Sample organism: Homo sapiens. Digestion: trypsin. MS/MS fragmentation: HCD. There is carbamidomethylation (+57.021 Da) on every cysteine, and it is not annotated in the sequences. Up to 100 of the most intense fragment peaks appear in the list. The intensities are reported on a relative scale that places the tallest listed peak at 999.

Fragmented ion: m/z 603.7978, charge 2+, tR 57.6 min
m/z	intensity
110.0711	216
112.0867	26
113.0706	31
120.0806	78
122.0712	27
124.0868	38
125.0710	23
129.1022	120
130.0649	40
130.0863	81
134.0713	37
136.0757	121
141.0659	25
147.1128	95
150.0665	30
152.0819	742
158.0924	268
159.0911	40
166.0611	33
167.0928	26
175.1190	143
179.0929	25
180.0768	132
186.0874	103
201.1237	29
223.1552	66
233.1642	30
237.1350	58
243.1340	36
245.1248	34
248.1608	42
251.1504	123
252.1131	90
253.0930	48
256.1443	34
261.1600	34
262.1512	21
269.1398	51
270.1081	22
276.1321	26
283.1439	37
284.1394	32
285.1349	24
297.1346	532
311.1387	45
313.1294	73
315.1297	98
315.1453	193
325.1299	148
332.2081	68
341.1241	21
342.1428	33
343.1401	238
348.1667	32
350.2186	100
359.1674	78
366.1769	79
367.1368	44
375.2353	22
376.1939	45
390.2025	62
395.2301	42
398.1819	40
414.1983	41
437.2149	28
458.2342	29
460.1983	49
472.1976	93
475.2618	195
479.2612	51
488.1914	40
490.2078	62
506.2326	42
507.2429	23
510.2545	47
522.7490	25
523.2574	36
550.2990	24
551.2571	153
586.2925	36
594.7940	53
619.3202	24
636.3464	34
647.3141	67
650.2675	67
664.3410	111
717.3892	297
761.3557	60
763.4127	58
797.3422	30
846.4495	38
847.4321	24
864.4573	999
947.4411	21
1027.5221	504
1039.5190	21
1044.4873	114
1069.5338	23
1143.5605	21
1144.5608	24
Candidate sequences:
- [Acetyl]-HYFIEVNSR [0.99]
Calculated mass: 1205.5829 Da; Mass error: -1.6 ppm; Matched intensity: 57%; Bonds covered: 7 of 8; Protein's organism: Homo sapiens; Order taken from the database: I4-E5
Ions assigned: 110.0711 (immonium H), 112.0867 (immonium R-NH3), 120.0806 (immonium F), 136.0757 (immonium Y), 152.0819 (a1+), 158.0924 (y1-NH3+), 175.1190 (y1+), 180.0768 (b1+), 233.1642 (FI-CO internal), 243.1340 (IE internal), 245.1248 (y2-NH3+), 261.1600 (FI internal), 262.1512 (y2+), 283.1439 (YF-CO internal), 311.1387 (YF internal), 315.1453 (a2+), 325.1299 (b2-H2O+), 343.1401 (b2+), 359.1674 (y3-NH3+), 376.1939 (y3+), 390.2025 (FIE internal), 458.2342 (y4-NH3+), 472.1976 (b3-H2O+), 475.2618 (y4+), 490.2078 (b3+), 586.2925 (y5-H2O+), 594.7940 (precursor-H2O++), 717.3892 (y6+), 846.4495 (y7-H2O+), 847.4321 (y7-NH3+), 864.4573 (y7+), 1027.5221 (y8+)